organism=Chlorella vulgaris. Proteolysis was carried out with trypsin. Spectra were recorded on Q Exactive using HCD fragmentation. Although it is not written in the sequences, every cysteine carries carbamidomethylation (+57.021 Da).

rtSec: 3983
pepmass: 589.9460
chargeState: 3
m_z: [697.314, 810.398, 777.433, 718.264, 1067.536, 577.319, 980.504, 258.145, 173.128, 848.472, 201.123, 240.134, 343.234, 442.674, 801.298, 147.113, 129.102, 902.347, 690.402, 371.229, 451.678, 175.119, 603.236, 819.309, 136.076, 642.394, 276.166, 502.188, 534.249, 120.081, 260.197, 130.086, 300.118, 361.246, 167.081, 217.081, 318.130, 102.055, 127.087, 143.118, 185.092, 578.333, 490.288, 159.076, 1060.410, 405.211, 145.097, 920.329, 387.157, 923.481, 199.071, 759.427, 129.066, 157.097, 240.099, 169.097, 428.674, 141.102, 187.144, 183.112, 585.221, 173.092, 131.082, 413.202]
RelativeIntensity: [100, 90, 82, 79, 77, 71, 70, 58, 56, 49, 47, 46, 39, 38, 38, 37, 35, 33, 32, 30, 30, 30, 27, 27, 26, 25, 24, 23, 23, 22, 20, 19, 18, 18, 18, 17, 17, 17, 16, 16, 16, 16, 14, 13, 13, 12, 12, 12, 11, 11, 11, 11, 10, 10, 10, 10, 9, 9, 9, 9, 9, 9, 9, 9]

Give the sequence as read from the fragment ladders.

The neutral mass calculated from the precursor m/z 589.9460 and charge 3+ is 1766.816 Da.

Take water plus a proton (19.018) as the start and read the y series from the C-terminus:
y1 147.113: +128.095 = K
y2 260.197: +113.084 = L/I
y3 361.246: +101.049 = T
y4 490.288: +129.042 = E
y5 577.319: +87.031 = S
y6 690.402: +113.083 = L/I
y7 777.433: +87.031 = S
y8 848.472: +71.039 = A
Beyond the last y ion, up to the whole peptide (MH+): 919.35 = residues left unassigned

Reading the b ions from the N-terminus, with a proton (1.007) as the start:
b 502.188: +501.181 = residues left unassigned
b 603.236: +101.048 = T
b 718.264: +115.028 = D
b 819.309: +101.045 = T

Between the cleavages of b 819.309 and y 848.472, by the precursor mass: 101.05 = T

These singly charged ions give only part of the sequence: <gap 501.181>TDTTASLSETLK. I and L are not distinguished.

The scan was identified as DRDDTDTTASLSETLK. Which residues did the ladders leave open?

DRDD weighs 501.182, for the gap of 501.181.
Peptide mass: 1766.817 Da (calculated).

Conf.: 99%
Fragment ions: 777.43 is y7; 718.26 is b6; 577.32 is y5; 848.47 is y8; 343.23 is y3-H2O; 801.30 is b7-H2O; 147.11 is y1; 129.10 is y1-H2O; 902.35 is b8-H2O; 690.40 is y6; 451.68 is b8-H2O 2+; 603.24 is b5; 819.31 is b7; 502.19 is b4; 260.20 is y2; 130.09 is y1-NH3; 300.12 is int(TDT-H2O); 361.25 is y3; 318.13 is int(TDT); 102.06 is Imm-E; 490.29 is y4; 1060.41 is b10-H2O; 759.43 is y7-H2O; 585.22 is b5-H2O
Probably co-isolated: ISGLIYEETR (2+, m/z 590.81): 175.12 is y1; 201.12 is b2; 258.15 is b3; 276.17 is y2; 371.23 is b4; 405.21 is y3; 534.25 is y4; 697.31 is y5; 810.40 is y6; 923.48 is y7; 980.50 is y8; 1067.54 is y9